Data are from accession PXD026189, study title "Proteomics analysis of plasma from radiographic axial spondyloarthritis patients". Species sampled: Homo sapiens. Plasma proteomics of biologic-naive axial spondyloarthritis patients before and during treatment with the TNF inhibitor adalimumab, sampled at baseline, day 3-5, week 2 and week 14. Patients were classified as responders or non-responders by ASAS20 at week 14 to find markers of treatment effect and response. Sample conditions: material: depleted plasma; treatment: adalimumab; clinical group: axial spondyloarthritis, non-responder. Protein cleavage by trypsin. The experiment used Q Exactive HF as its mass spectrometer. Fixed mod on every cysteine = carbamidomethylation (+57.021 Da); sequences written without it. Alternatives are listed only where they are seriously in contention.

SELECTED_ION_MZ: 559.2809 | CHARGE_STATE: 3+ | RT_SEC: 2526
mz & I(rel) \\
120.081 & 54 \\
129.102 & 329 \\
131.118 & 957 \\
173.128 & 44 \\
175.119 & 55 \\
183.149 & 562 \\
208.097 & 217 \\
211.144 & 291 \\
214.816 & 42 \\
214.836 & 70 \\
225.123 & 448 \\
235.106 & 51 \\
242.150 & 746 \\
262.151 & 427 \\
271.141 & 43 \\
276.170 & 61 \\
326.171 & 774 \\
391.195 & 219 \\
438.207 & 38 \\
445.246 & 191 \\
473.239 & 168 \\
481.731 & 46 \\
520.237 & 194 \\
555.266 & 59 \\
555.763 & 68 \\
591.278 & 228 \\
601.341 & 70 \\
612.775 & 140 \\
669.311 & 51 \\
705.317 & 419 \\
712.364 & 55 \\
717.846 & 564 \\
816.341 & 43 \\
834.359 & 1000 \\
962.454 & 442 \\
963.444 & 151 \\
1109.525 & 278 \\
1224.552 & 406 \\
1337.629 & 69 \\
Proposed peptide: LQPLDFKENAEQ[Deamidated]SR (confident)
Mods: deamidation on Q12 | Chemical formula: C72H114N20O26 | Bonds covered: 12 of 13 | Organism: Homo sapiens | Precursor neutral mass: 1674.821 Da | Stretches of unproven order: L1-Q2
Marked peaks:
mz,ion
120.08,immonium F
175.12,y1
183.15,int(PL-CO)
211.14,int(PL)
225.12,b2-NH3
242.15,b2
262.15,y2
276.17,int(FK)
326.17,int(PLD)
391.20,y3
473.24,int(PLDF)
481.73,y8++
520.24,y4
555.27,y9++
555.76,y9++ isotope
591.28,y5
612.78,y10++
705.32,y6
717.85,y12++
816.34,y7-H2O
834.36,y7
962.45,y8
1109.53,y9
1224.55,y10
1337.63,y11